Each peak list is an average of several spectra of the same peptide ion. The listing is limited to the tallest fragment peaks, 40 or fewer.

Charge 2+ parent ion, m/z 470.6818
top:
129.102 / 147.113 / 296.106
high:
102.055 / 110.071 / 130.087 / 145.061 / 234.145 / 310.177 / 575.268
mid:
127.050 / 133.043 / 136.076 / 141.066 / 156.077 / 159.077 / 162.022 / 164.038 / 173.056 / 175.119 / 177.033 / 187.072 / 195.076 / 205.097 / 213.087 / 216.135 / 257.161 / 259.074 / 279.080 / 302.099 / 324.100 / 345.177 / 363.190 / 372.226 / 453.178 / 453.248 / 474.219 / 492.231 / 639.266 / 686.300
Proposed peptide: DGEM(+15.99)EESK, probability 99%
Formula: C35H57N9O19S
Calculated monoisotopic mass: 939.3491 Da
Intensity explained: 50%
Cleavages seen: 6 of 7
From protein: ATP phosphoribosyltransferase (hisG, P60757)
Fragment assignments:
| m/z | ion |
|---|---|
| 147.113 | y1 |
| 129.102 | y1-H2O |
| 234.145 | y2 |
| 130.087 | y1-NH3 |
| 102.055 | imm(E) |
| 145.061 | a2 |
| 575.268 | y5-CH4SO |
| 173.056 | b2 |
| 639.266 | y5 |
| 345.177 | y3-H2O |
| 492.231 | y4 |
| 474.219 | y4-H2O |
| 363.190 | y3 |
| 216.135 | y2-H2O |
| 302.099 | b3 |

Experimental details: The sample was taken from Escherichia coli. For these spectra the fragmentation method was HCD.